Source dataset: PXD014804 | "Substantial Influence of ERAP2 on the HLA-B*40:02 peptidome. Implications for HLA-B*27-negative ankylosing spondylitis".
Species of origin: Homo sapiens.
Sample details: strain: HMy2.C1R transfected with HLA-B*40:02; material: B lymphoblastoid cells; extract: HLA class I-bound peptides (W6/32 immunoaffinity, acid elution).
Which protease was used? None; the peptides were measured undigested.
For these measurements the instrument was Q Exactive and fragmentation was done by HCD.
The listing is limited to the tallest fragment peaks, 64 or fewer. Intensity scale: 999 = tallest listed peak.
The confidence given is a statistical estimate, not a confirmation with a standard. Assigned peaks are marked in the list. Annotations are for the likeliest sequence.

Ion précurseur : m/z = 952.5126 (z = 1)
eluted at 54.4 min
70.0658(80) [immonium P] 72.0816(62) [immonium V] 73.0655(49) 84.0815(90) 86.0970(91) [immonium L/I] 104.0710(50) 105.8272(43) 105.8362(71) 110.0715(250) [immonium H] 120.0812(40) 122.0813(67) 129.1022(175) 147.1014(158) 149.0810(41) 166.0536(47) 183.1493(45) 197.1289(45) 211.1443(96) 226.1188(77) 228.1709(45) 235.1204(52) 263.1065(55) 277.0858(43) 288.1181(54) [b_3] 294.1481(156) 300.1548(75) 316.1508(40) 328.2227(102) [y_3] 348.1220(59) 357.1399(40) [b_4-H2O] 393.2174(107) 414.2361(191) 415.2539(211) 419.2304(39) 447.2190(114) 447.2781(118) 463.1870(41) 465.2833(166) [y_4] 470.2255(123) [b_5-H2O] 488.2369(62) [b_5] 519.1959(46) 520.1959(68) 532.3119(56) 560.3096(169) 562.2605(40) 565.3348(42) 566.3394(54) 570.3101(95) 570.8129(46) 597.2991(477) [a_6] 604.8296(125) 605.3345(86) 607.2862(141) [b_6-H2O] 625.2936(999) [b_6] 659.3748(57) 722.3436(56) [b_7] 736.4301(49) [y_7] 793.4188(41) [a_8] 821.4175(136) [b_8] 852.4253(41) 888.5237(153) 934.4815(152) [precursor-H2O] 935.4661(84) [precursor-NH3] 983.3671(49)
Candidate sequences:
1. SEASLHPVL [99%]
Formula: C42H69N11O14
Precursor error: +2.9 ppm
Share of listed intensity explained: 47%
Bonds covered: 6 of 8
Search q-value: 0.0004
Protein's organism: Homo sapiens